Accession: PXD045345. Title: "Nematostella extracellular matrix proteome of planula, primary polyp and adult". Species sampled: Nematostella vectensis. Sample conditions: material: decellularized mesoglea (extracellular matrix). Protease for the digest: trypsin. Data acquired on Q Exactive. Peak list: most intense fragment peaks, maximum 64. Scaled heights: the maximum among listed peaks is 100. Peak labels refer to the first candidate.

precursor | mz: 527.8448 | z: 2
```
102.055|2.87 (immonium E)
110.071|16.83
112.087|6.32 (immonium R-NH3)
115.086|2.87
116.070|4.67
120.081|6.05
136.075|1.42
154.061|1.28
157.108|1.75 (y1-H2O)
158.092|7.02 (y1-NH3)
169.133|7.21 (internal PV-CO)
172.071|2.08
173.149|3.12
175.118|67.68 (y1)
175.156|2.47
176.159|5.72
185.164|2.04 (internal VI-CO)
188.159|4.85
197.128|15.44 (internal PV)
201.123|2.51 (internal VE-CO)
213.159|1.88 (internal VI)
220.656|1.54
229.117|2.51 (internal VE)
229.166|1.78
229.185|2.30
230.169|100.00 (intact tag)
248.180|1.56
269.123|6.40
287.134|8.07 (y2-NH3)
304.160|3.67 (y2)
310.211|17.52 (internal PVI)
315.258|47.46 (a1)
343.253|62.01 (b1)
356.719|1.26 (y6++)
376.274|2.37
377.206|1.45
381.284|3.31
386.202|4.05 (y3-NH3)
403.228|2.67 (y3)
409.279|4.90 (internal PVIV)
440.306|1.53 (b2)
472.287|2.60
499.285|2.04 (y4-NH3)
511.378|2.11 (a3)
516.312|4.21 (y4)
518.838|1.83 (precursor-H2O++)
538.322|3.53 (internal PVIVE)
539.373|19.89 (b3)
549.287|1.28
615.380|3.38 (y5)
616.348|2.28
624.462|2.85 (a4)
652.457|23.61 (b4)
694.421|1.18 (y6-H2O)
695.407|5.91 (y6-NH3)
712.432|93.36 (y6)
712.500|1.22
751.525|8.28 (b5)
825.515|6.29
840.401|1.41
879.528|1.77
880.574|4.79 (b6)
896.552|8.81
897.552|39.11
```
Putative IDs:
1. [TMT6plex]-IPVIVER (99%)
Mass error: +0.1 ppm; Matched intensity: 80%; Backbone bonds with an ion: 6 of 6; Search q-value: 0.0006; Precursor neutral mass: 1053.675 Da; Order not fixed by the main ion series: none